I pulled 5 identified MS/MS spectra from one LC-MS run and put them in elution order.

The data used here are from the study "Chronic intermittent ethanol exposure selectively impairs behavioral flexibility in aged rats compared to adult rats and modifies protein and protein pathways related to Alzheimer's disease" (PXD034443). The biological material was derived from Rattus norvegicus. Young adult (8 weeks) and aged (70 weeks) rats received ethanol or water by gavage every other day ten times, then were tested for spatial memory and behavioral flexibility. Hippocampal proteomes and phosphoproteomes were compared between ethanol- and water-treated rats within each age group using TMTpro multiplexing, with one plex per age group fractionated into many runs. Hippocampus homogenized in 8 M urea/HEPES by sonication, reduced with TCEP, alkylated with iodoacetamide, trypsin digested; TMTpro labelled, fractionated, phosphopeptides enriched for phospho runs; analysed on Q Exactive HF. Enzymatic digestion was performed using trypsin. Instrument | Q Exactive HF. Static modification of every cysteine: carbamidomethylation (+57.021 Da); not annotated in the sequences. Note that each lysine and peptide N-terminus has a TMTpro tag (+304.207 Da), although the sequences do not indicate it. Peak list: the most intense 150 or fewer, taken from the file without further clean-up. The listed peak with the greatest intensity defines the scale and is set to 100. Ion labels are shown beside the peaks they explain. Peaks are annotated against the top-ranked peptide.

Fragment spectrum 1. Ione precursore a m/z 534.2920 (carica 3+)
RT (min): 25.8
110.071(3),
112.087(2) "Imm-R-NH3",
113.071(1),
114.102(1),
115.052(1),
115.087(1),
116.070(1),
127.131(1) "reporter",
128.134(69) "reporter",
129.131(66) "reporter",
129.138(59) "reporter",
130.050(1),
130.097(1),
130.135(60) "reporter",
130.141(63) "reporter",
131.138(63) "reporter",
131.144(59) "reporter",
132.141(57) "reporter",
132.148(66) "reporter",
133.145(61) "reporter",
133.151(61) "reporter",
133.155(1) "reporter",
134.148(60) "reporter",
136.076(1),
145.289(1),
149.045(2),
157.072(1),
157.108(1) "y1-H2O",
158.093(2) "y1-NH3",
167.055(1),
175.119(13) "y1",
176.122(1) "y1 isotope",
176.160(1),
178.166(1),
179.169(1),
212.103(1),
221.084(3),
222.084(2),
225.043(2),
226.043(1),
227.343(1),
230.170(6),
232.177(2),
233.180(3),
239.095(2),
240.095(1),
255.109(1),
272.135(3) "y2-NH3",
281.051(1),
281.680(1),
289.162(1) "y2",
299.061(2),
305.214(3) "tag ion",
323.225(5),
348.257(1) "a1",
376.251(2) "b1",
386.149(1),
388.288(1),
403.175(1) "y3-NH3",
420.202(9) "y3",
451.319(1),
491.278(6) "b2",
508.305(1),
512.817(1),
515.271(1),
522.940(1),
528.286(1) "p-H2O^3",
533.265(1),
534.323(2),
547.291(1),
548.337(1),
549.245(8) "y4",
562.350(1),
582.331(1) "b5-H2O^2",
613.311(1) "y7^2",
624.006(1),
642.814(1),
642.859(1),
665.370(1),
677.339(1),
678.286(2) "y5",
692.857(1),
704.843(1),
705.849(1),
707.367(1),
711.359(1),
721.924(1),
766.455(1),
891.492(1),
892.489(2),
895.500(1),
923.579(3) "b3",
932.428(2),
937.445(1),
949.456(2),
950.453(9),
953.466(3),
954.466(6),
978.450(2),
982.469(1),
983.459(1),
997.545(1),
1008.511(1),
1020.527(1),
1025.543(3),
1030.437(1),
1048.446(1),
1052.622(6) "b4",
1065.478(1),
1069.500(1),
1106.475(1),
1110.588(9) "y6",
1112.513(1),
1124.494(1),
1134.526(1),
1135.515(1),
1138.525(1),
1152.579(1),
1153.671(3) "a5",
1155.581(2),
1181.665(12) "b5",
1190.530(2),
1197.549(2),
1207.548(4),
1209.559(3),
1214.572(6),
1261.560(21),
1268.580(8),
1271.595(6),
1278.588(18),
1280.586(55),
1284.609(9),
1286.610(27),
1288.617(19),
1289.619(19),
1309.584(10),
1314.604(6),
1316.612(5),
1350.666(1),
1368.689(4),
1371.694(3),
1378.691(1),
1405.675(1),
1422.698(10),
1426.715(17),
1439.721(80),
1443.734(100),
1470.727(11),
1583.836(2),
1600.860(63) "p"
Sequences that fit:
* ADKEEMNR (90%)
Mods: only the fixed ones
Chemical formula: C54[13C]14H115N15[15N]4O22S
Calculated mass: 1599.8536 Da
Explained intensity: 62%

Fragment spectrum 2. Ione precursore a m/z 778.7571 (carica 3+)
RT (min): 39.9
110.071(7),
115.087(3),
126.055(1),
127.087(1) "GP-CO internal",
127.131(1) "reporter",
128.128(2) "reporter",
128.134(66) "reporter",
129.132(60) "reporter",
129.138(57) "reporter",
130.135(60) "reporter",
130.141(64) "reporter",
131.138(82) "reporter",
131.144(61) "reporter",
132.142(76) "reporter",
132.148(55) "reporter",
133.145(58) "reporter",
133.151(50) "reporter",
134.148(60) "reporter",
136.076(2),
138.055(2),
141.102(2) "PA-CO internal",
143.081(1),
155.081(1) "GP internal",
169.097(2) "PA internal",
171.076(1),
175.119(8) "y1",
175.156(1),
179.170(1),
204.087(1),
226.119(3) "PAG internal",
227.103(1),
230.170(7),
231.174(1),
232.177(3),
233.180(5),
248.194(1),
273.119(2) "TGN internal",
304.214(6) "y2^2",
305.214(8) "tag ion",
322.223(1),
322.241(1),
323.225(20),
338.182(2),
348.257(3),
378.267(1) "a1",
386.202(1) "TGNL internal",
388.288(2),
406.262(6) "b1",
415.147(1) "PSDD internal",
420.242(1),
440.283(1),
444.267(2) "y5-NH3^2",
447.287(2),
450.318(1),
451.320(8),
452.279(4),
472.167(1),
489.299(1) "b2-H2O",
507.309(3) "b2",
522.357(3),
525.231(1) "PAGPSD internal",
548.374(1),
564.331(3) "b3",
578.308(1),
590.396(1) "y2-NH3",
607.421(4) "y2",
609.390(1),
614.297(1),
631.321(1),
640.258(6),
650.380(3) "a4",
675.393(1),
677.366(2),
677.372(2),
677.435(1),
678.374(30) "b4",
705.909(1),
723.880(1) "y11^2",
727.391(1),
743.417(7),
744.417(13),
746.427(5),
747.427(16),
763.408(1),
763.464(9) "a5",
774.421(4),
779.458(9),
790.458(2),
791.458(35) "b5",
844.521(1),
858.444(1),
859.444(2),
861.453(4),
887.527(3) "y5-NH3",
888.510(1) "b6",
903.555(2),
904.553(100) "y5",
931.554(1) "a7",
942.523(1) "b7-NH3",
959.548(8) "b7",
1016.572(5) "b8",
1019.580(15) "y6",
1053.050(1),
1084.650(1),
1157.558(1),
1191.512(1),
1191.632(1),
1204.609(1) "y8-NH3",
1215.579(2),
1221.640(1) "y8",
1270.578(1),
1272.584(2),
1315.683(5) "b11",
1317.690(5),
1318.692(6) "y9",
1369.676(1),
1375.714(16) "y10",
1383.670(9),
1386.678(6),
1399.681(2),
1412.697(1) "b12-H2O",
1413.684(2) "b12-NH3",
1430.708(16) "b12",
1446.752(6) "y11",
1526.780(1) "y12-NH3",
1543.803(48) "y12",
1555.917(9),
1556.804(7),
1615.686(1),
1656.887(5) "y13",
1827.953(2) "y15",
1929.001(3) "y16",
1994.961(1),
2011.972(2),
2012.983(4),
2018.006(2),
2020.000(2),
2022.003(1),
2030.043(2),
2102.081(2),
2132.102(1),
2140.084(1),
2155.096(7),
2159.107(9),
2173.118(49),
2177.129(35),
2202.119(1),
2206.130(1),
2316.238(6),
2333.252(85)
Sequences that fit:
* TTGNLPAGPSDDPAEKR (99%)
Mods: only the fixed ones
Chemical formula: C87[13C]14H166N24[15N]4O34
Calculated mass: 2333.2472 Da
Explained intensity: 72%

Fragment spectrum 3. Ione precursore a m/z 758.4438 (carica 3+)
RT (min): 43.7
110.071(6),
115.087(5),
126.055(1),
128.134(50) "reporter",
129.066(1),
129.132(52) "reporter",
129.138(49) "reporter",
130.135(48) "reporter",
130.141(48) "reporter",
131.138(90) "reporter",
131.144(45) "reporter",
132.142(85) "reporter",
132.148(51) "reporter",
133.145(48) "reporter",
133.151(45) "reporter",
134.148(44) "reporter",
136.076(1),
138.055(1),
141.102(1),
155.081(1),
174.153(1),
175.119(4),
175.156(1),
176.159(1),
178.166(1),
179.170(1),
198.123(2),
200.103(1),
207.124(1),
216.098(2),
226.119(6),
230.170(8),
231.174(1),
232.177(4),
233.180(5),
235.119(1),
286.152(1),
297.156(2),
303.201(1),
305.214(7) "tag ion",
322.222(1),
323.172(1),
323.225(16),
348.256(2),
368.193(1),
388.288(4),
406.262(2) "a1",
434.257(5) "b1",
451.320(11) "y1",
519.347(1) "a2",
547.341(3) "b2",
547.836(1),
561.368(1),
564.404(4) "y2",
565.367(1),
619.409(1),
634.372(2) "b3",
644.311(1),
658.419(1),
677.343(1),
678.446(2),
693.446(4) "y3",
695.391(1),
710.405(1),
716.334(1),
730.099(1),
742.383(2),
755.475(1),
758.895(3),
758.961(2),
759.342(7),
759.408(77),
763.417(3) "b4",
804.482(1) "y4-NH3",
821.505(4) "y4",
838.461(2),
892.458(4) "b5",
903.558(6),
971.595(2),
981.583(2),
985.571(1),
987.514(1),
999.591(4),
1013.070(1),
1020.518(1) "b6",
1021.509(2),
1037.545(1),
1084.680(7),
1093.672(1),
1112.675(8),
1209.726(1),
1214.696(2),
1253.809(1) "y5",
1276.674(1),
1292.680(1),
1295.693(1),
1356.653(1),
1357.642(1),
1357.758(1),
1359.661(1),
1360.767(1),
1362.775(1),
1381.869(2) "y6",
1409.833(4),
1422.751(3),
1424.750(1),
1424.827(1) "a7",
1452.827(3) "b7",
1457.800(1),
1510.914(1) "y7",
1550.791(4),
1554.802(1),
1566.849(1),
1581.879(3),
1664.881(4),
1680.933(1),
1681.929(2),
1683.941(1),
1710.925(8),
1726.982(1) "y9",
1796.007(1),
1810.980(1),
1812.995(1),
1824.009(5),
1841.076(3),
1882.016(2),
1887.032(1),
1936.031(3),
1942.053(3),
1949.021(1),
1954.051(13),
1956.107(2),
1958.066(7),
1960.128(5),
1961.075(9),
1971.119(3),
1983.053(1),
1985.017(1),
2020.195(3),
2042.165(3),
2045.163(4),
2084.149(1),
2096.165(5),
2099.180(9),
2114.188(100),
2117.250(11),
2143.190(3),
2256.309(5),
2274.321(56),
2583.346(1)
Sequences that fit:
* ELSEEQKQEIK (90%)
Mods: only the fixed ones
Chemical formula: C81[13C]21H172N18[15N]6O32
Calculated mass: 2272.3096 Da
Explained intensity: 58%

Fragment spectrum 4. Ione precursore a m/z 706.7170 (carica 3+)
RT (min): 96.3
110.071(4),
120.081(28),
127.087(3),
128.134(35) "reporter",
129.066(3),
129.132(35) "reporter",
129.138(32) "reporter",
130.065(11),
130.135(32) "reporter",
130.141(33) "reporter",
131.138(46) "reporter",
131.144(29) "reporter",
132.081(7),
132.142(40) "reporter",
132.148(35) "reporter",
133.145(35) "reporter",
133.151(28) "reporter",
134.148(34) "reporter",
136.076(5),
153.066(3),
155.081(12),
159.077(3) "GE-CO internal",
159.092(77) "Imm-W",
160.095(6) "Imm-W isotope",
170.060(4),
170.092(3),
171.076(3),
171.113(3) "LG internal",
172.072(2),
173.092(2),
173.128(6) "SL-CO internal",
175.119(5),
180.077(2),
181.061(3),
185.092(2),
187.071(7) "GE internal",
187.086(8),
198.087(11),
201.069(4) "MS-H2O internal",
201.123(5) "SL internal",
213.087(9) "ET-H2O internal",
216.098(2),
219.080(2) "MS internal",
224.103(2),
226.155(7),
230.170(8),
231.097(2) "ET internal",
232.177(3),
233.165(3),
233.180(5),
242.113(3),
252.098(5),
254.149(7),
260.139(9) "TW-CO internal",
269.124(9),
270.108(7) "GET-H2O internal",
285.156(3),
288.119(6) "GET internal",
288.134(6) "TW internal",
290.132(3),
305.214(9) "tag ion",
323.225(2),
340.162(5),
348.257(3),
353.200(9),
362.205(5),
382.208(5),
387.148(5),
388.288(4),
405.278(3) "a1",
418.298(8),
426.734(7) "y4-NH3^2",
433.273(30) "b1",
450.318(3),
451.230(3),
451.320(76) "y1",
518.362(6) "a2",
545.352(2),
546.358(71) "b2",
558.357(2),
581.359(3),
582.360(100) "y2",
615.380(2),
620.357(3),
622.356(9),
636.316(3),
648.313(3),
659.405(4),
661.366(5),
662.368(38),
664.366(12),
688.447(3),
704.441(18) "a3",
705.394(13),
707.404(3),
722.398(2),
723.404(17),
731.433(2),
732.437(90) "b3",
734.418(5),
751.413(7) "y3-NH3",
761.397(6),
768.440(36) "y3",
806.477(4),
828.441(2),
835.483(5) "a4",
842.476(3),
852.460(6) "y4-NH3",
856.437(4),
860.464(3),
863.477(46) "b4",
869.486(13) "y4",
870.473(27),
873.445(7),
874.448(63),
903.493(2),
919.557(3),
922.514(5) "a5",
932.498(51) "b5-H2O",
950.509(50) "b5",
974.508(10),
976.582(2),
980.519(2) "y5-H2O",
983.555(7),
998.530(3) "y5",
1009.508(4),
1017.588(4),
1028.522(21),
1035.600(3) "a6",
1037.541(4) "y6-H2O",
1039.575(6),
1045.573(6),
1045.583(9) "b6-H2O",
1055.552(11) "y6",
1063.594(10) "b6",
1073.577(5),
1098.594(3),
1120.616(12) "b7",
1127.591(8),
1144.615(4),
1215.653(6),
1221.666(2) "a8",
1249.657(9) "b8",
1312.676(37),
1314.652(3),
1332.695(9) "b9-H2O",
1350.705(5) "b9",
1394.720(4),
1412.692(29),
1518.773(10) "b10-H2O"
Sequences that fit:
* QLWMSLGETWMK (99%)
Mods: only the fixed ones
Chemical formula: C85[13C]14H154N18[15N]4O24S2
Calculated mass: 2117.1299 Da
Explained intensity: 67%

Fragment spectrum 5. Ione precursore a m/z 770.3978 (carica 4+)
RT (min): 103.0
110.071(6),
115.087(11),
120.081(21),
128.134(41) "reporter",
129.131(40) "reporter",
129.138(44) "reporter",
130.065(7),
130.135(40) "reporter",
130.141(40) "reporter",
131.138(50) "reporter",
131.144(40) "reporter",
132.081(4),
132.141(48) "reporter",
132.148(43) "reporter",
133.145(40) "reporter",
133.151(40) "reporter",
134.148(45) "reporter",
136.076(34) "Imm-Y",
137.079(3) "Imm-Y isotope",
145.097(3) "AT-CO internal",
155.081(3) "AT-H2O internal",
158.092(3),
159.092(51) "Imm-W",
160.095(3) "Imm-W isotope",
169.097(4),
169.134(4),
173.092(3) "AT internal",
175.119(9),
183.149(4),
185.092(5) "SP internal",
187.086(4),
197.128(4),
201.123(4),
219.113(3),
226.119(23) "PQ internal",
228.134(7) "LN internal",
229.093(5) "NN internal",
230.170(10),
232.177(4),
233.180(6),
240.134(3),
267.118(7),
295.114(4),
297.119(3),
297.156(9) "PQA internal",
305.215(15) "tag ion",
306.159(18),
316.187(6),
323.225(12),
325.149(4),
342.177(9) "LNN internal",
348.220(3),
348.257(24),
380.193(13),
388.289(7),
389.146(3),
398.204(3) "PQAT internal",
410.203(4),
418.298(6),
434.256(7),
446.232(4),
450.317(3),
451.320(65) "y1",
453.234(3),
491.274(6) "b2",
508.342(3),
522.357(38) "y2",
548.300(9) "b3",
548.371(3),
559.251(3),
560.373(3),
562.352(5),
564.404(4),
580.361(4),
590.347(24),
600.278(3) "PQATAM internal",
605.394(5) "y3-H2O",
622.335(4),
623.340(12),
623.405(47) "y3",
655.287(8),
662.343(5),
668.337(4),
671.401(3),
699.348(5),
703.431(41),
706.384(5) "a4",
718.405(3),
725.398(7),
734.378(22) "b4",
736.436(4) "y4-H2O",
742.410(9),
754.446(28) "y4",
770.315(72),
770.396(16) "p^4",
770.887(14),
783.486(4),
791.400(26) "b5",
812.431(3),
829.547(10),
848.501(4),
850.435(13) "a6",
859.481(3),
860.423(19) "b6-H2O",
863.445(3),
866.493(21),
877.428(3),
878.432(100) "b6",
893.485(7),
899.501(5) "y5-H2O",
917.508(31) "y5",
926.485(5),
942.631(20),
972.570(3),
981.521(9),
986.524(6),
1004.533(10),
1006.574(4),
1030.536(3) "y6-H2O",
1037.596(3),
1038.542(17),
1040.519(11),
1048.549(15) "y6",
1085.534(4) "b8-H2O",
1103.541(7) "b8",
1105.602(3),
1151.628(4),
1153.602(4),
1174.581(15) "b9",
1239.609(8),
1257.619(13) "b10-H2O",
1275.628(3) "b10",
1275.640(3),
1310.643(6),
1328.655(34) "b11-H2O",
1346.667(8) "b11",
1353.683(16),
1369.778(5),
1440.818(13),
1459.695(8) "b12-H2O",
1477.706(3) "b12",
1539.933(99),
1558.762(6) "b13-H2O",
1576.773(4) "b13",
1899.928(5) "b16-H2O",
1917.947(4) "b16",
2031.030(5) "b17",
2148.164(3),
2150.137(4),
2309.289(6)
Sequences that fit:
* GEGWGSPQATAMVLNNLMYMTAK (98%)
Mods: only the fixed ones
Chemical formula: C123[13C]14H218N30[15N]4O39S3
Calculated mass: 3077.5634 Da
Explained intensity: 61%